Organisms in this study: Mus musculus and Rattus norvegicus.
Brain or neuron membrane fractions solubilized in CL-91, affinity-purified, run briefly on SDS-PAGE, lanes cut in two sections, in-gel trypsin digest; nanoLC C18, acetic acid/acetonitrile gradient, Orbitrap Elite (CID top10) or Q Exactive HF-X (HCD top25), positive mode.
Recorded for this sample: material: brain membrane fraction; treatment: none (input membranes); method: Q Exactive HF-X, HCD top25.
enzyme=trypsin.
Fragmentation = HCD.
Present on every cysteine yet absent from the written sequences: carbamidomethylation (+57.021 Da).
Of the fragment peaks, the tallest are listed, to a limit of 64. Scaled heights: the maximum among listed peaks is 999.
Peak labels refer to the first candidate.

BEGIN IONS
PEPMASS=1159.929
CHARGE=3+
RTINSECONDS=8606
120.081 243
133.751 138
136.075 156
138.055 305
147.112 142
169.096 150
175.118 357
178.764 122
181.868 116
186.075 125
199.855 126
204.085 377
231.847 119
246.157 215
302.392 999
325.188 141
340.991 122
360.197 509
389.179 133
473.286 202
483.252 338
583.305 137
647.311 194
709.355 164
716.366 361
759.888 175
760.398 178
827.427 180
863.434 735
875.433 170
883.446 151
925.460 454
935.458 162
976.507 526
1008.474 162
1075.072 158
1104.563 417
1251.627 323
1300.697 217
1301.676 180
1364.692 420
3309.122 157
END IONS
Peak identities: 175.12 y1 +R | 246.16 y2 +A | 360.20 y3 +N | 473.29 y4 +I | 716.37 y6 +NE | 863.43 y7 +F | 976.51 y8 +L | 1104.56 y9 +Q | 1364.69 y11 +LM[+15.9949] | 169.10 b2 +AP | 483.25 b5 +LNS | 647.31 b12++ | 1300.70 y11-CH4SO | 875.43 b9-NH3 | 925.46 b17-H2O++ | 325.19 internal-PLN | 389.18 internal-LM[+15.9949]Q | 120.08 immonium F | 136.08 immonium Y
Sequence: APLNSPPSQHYTIVFNTFVLM[+15.9949]QLFNEINAR - 0.90
PTMs: oxidation on M21; Elemental formula: C159H241N41O45S; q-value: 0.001; From protein: Plasma membrane calcium-transporting ATPase 4 (Atp2b4, Q6Q477); Location: 951-980; Taxon: Mus musculus; Order not fixed by the main ion series: A1-P2, L3-S5, P6-T12, I13-V19, L20-M21, N25-E26